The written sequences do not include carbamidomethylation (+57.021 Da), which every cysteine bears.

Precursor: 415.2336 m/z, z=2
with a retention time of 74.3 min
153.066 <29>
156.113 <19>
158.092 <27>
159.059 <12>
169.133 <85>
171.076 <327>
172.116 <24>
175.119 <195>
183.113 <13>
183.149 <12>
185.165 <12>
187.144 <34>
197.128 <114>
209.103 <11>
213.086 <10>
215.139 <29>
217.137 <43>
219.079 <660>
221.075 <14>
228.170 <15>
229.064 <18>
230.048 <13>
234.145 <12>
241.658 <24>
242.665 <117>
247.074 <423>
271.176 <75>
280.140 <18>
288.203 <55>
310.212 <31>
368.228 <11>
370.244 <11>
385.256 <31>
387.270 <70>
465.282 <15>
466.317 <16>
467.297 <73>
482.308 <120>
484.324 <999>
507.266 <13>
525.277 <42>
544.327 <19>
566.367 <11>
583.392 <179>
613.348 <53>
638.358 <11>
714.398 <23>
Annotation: y1 +R = 175.119, y2 +L = 288.203, y3 +V = 387.270, y4 +P = 484.324, y4²⁺ = 242.665, y5 +V = 583.392, b2 +DM = 247.074, y1-NH3 = 158.092, y2-NH3 = 271.176, y3-NH3 = 370.244, y4-NH3 = 467.297, y5-NH3 = 566.367, b2-H2O = 229.064, a2 = 219.079, VP-CO internal = 169.133, VP internal = 197.128, PVL internal = 310.212
Best hit: DMVPVLR
Confidence in the match: 0.99
Lower-ranked matches: none close
Matched intensity: 75%
Bonds covered: 5 of 6
Species: Ruegeria pomeroyi
Likely co-fragmented peptide: LTMPPLR (2+, m/z 414.24): b2 = 215.139, y3 = 385.256, y4 = 482.308, y5 = 613.348, y6 = 714.398

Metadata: Species listed for the study: Alteromonas macleodii and Ruegeria pomeroyi DSS-3. The sample: strain: DSS-3; material: cells; medium: acetate. Protease for the digest: trypsin. Instrument for these spectra: Orbitrap Fusion.